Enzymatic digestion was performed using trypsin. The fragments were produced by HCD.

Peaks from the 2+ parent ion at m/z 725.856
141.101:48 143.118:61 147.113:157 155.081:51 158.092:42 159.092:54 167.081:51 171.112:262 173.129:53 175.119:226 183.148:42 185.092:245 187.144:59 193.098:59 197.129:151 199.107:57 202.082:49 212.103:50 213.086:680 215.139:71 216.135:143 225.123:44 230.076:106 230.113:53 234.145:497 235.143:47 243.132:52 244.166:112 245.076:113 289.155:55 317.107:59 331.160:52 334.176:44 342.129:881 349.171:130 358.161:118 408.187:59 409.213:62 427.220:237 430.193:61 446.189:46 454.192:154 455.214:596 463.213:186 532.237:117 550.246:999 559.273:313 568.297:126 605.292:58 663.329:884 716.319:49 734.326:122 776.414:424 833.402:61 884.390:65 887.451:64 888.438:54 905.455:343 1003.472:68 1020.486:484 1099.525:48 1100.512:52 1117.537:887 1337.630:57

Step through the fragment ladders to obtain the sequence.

Given a precursor m/z of 725.856 and a charge of 2+, the neutral mass equals 1449.697 Da.

Series: y; read from: C-terminus; start: water plus a proton (19.018):
y1 147.113: +128.095 = K
y2 234.145: +87.032 = S
y3 349.171: +115.026 = D
y4 463.213: +114.042 = N
y5 550.246: +87.033 = S
y6 663.329: +113.083 = L/I
y7 776.414: +113.085 = L/I
y8 905.455: +129.041 = E
y9 1020.486: +115.031 = D
y10 1117.537: +97.051 = P
y12 1337.630: +220.093 = a mass that would fit G + Y
From the last y ion to the intact peptide (MH+): 113.07 = L/I

In the b series, reading runs from the N-terminus and begins at a proton (1.007):
b2 171.112: +170.105 = a mass that would fit A + V, or G + L/I
b3 334.176: +163.064 = Y

Between the cleavages of b 171.112 and y 1337.630, by the precursor mass: 57.03 = G

Assigned peptide IGYPDEIISNDSK, theoretical mass 1449.699 Da. The ladders do not distinguish L from I.

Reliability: 0.99
Peak identities:
m/z 147.113: y1
m/z 234.145: y2
m/z 349.171: y3
m/z 463.213: y4
m/z 550.246: y5
m/z 663.329: y6
m/z 776.414: y7
m/z 905.455: y8
m/z 1020.486: y9
m/z 1117.537: y10
m/z 559.273: y10++
m/z 1337.630: y12
m/z 171.112: b2
m/z 334.176: b3
m/z 216.135: y2-H2O
m/z 331.160: y3-H2O
m/z 446.189: y4-NH3
m/z 532.237: y5-H2O
m/z 887.451: y8-H2O
m/z 888.438: y8-NH3
m/z 1099.525: y10-H2O
m/z 1100.512: y10-NH3
m/z 143.118: a2
m/z 185.092: int(PD-CO)
m/z 202.082: int(SN)
m/z 213.086: int(PD)
m/z 215.139: int(EI-CO)
m/z 225.123: int(EI-H2O)
m/z 230.076: int(ND)
m/z 243.132: int(EI)
m/z 245.076: int(DE)
m/z 317.107: int(SND)
m/z 342.129: int(PDE)
m/z 358.161: int(DEI)
m/z 430.193: int(ISND)
m/z 455.214: int(PDEI)
m/z 568.297: int(PDEII)